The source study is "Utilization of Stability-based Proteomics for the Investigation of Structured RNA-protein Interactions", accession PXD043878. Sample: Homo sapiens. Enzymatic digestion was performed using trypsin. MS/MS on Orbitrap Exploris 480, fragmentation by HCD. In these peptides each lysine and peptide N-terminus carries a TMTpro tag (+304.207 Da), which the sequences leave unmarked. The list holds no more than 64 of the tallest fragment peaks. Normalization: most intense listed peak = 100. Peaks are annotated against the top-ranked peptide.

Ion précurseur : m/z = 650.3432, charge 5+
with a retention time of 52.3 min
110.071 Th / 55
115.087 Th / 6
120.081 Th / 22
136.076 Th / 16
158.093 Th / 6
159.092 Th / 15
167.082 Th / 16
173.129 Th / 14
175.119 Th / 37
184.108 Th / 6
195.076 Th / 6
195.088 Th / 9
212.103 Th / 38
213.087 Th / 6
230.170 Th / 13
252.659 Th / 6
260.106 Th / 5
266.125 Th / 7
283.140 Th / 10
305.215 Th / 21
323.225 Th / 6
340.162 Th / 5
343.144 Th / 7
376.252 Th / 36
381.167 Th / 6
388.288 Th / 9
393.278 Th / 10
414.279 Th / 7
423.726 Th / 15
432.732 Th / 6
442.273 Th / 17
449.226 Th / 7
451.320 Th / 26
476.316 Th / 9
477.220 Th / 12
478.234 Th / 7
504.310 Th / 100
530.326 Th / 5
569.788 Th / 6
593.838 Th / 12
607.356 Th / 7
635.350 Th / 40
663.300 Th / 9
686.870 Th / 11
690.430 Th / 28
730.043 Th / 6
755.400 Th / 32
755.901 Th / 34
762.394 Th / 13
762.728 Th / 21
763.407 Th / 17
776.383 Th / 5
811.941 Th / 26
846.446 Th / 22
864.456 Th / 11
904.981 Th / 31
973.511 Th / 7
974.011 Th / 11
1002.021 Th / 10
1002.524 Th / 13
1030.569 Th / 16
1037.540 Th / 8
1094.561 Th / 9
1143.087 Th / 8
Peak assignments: {"imm(H)": 110.071, "imm(F)": 120.081, "y1-NH3": 158.093, "imm(W)": 159.092, "y1": 175.119, "int. PN-CO": 184.108, "int. GH": 195.088, "int. PN": 212.103, "int. QM": 260.106, "int. AGH": 266.125, "int. PNA": 283.140, "whole tag": 305.215, "int. PNAG": 340.162, "b1": 376.252, "int. GHW": 381.167, "a2": 476.316, "int. PNAGH": 477.220, "b2": 504.310, "y10(2+)": 593.838, "a3": 607.356, "b3": 635.350, "int. PNAGHW": 663.300, "y12(2+)": 686.870, "y6": 690.430, "y19(3+)": 730.043, "y13(2+)": 755.400, "y13(2+) 13C": 755.901, "y20(3+)": 762.394, "y20(3+) 13C": 762.728, "b4": 763.407, "y14(2+)": 811.941, "b5-H2O": 846.446, "b5": 864.456, "y15(2+)": 904.981, "y16(2+)": 973.511, "b15(2+)": 974.011, "y17(2+)": 1002.021, "y17(2+) 13C": 1002.524, "y9": 1030.569, "y18(2+)": 1037.540, "y19(2+)": 1094.561, "y20(2+)": 1143.087}
Proposed sequence: AQMQTVPNAGHWIHADRPQDFIAAIR - near certain, 99%
PTMs: only the fixed ones
Precursor mass error: +0.1 ppm
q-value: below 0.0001
From protein: sn-1-specific diacylglycerol lipase ABHD11 (ABHD11, Q8NFV4)
Protein positions: 277-302
Protein's organism: Homo sapiens
Measured neutral mass: 3246.680 Da
Residues the ladder does not order: P18-D20, F21-I25